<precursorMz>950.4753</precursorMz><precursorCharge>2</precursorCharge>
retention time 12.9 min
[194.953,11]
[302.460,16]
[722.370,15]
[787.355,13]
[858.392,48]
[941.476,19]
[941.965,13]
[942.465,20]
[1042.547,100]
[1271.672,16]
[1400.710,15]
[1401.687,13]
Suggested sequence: KNAADESAAPAANKDEVAK
Assignment confidence: 60%
Close rivals: something else (prob. 40%)
Observed mass: 1898.936 Da
Peaks accounted for:
[194.953,11] = unknown
[302.460,16] = unknown
[722.370,15] = unknown
[787.355,13] = b8
[858.392,48] = b9
[941.476,19] = precursor-18(2+)
[941.965,13] = precursor-17(2+)
[942.465,20] = precursor-17(2+)+i
[1042.547,100] = y10
[1271.672,16] = y13
[1400.710,15] = y14
[1401.687,13] = unknown

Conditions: Taxonomy: Nasonia vitripennis. Proteins were cut into peptides with trypsin. Source instrument: Q Exactive HF.